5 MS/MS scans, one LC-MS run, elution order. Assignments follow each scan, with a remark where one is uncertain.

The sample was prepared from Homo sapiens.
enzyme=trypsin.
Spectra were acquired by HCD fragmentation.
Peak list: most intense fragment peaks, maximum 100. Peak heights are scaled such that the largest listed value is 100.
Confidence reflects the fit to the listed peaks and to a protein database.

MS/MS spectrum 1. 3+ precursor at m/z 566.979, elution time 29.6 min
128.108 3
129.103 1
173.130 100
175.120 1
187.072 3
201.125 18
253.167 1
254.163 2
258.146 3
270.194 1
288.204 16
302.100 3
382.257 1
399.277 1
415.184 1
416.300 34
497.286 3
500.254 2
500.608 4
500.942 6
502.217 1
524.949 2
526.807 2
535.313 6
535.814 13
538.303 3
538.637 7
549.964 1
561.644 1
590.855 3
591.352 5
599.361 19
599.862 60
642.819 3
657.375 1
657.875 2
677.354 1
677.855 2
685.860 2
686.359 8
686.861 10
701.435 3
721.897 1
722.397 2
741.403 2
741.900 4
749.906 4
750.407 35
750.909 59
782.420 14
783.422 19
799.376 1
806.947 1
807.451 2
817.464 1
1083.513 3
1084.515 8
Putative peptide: SLGEDPRKDVADIRK, probability 0.90
Bonds covered: 5 of 14
From protein: tRNA wybutosine-synthesizing protein 5 (TYW5, A2RUC4)
Neutral mass: 1697.915 Da
Fragment annotation:
y1-H2O 129.10
a2 173.13
b2 201.13
b3 258.15
internal GED 302.10
internal PRK 382.26
y3-NH3 399.28
internal LGED 415.18
y3 416.30
internal DPRK 497.29
b5 502.22
y10(2+) 599.36
y6 701.44
y13(2+) 749.91

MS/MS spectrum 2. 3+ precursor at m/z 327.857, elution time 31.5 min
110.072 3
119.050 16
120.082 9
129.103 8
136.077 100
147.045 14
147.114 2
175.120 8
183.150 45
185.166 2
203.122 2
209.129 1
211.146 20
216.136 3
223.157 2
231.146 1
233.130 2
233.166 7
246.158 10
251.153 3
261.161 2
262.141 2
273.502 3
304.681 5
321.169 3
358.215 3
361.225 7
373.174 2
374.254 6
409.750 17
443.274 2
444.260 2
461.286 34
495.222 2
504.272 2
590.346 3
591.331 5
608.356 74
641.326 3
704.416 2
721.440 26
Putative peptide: YPLFSKAR, probability 0.99
Bonds covered: 7 of 7
From protein: tRNA wybutosine-synthesizing protein 5 (TYW5, A2RUC4)
Neutral mass: 980.549 Da
Fragment annotation:
imm. F 120.08
imm. Y 136.08
y1 175.12
internal PL-CO 183.15
internal PL 211.15
internal SK 216.14
y4(2+) 231.15
a2 233.13
internal LF-CO 233.17
y2 246.16
internal LF 261.16
y7(3+) 273.50
y5(2+) 304.68
internal PLF 358.22
y6(2+) 361.23
y3 374.25
y7(2+) 409.75
y4-H2O 443.27
y4-NH3 444.26
y4 461.29
y5-H2O 590.35
y5-NH3 591.33
y5 608.36
y6-NH3 704.42
y6 721.44

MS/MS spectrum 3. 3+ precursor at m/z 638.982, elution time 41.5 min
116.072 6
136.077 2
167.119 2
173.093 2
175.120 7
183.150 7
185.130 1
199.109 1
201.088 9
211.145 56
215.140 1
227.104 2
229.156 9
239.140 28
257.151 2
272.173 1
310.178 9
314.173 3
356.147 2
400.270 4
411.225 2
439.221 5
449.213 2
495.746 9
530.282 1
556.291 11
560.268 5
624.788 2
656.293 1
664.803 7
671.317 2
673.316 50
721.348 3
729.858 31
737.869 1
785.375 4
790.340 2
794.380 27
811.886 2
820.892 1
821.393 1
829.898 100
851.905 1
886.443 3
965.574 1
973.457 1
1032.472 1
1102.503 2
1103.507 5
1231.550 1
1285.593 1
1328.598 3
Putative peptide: [Acetyl]-TLAELPEEYRDFYAR, probability 0.99
Bonds covered: 11 of 14
From protein: tRNA wybutosine-synthesizing protein 5 (TYW5, A2RUC4)
Neutral mass: 1913.924 Da
Fragment annotation:
a1 116.07
imm. Y 136.08
internal AE-CO 173.09
y1 175.12
internal LP-CO 183.15
internal LA 185.13
internal PE-CO 199.11
internal AE 201.09
internal LP 211.15
internal PE 227.10
a2 229.16
b2-H2O 239.14
b2 257.15
b3-H2O 310.18
internal LAE 314.17
internal PEE 356.15
internal AELP 411.23
b4-H2O 439.22
internal EYR 449.21
y7(2+) 495.75
y4 556.29
y8(2+) 560.27
y9(2+) 624.79
y10-NH3(2+) 664.80
y5 671.32
y10(2+) 673.32
y11-NH3(2+) 721.35
y11(2+) 729.86
y12-H2O(2+) 785.38
internal PEEYRD 790.34
y12(2+) 794.38
y13-H2O(2+) 820.89
y13-NH3(2+) 821.39
y13(2+) 829.90
y14(2+) 886.44
y7-NH3 973.46
y8-NH3 1102.50
y9-NH3 1231.55
y10-NH3 1328.60

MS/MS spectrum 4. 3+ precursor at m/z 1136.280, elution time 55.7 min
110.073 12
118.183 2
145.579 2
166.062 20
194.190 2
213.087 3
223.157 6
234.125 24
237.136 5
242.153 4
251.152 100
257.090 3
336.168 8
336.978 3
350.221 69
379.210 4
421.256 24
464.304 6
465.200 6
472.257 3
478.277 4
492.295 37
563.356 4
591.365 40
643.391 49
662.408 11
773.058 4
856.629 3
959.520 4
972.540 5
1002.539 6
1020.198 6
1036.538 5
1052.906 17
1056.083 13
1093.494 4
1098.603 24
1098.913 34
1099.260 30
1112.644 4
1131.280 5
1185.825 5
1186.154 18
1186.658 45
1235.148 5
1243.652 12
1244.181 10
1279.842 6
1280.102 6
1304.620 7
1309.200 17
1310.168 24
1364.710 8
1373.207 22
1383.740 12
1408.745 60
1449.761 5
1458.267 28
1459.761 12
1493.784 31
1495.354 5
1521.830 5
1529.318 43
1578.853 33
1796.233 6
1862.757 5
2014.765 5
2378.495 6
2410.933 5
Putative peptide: IHVAAVAQMDFISKNFVYRTLPFDQLVQR, probability 0.90
Bonds covered: 14 of 28
From protein: tRNA wybutosine-synthesizing protein 5 (TYW5, A2RUC4)
Neutral mass: 3405.818 Da
Fragment annotation:
imm. H 110.07
a2 223.16
internal HV 237.14
internal QL 242.15
b2 251.15
b3 350.22
internal HVAA 379.21
b4 421.26
a5 464.30
b5 492.30
b6 591.37
y5 643.39
b7 662.41
y8 1002.54
b10 1036.54
y27(3+) 1052.91
y17(2+) 1056.08
y9-NH3 1098.60
y18(2+) 1112.64
y19(2+) 1186.15
y19(2+) iso1 1186.66
y20-NH3(2+) 1235.15
y20(2+) 1243.65
y21(2+) 1309.20
y22-NH3(2+) 1364.71
y22(2+) 1373.21
b13 1383.74
y23(2+) 1408.75
y24-NH3(2+) 1449.76
y24(2+) 1458.27
y25(2+) 1493.78
y26(2+) 1529.32
y27(2+) 1578.85

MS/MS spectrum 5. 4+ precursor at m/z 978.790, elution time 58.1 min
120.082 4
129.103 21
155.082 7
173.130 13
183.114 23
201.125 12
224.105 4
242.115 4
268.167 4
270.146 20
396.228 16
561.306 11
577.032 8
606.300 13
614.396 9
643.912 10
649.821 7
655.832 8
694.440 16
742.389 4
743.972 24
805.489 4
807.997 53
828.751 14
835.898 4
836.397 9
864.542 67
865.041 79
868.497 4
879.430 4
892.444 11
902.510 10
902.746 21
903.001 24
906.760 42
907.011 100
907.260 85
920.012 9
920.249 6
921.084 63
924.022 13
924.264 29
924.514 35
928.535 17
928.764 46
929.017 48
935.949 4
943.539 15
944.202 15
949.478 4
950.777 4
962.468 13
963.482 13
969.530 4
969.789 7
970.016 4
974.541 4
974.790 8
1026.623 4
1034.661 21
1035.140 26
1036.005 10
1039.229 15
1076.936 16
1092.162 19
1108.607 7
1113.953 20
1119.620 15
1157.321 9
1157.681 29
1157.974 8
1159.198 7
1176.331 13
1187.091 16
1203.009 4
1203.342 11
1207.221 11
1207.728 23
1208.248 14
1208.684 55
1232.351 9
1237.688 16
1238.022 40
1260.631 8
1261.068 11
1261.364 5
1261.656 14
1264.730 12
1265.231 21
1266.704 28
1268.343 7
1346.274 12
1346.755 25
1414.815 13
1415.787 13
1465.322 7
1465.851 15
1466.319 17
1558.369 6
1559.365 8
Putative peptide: ISSPGLQ[Deamidated]LWTHYDVMDNLLIQVTGKKRVVLFSPR, probability 0.65; else ISSPGLQLWTHYDVMDNLLIQVTGKKRVVLFSPR as its M+1 isotope, probability 0.35
Either deamidation, or the instrument picked a heavier isotope.
From protein: tRNA wybutosine-synthesizing protein 5 (TYW5, A2RUC4)
Neutral mass: 3911.131 Da
Fragment annotation, taking the likeliest candidate:
imm. F 120.08
a2 173.13
b2-H2O 183.11
b2 201.13
internal SPG-H2O 224.11
internal SPG 242.12
internal PGL 268.17
b3-H2O 270.15
y16(3+) 614.40
y11(2+) 643.91
y12(2+) 694.44
y13(2+) 743.97
y14(2+) 808.00
y15(2+) 864.54
y15(2+) iso1 865.04
y31(4+) 907.01
y31(4+) iso1 907.26
y16(2+) 921.08
y32(4+) 928.76
y32(4+) iso1 929.02
y24(3+) 943.54
p-NH3(4+) 974.54
p-NH3(4+) iso1 974.79
y18(2+) 1034.66
y26(3+) 1039.23
y27(3+) 1076.94
y19(2+) 1092.16
y20(2+) 1157.68
y21(2+) 1207.22
y21(2+) iso1 1207.73
y32(3+) 1238.02
y22(2+) 1264.73
y22(2+) iso1 1265.23
y23(2+) 1346.27
y24(2+) 1414.82
y25(2+) 1465.32
y26(2+) 1558.37